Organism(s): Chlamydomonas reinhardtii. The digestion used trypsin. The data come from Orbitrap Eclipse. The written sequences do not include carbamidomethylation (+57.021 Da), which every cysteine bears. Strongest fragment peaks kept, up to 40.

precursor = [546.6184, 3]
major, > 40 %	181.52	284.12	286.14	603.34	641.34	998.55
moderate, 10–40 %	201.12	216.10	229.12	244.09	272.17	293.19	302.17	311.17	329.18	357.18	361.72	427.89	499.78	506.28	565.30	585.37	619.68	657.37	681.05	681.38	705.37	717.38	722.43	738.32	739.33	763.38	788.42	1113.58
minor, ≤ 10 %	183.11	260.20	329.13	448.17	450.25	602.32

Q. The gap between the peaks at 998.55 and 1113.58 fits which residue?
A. Gap of 115.03 observed, consistent with residue mass 115.03 for aspartate (D).

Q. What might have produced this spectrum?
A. LDGAPADPIANPPHPR
P(correct): 99%

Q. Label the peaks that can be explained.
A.
ion	m/z
a(2)	201.12
b(2)	229.12
internal DGA	244.09
y(2)	272.17
internal PAD	284.12
b(3)	286.14
y(5)++	302.17
b(4)	357.18
y(9)++	499.78
y(4)	506.28
internal PADPIA	565.30
y(5)	603.34
y(12)++	641.34
y(14)++	705.37
y(6)	717.38
y(7)	788.42
y(9)	998.55
y(10)	1113.58
Probable second peptide in the scan: SGALLEHHTELFKHPLVTR (4+, m/z 547.05): b(3) 216.10, b(4) 329.18, y(5) 585.37, y(6) 722.43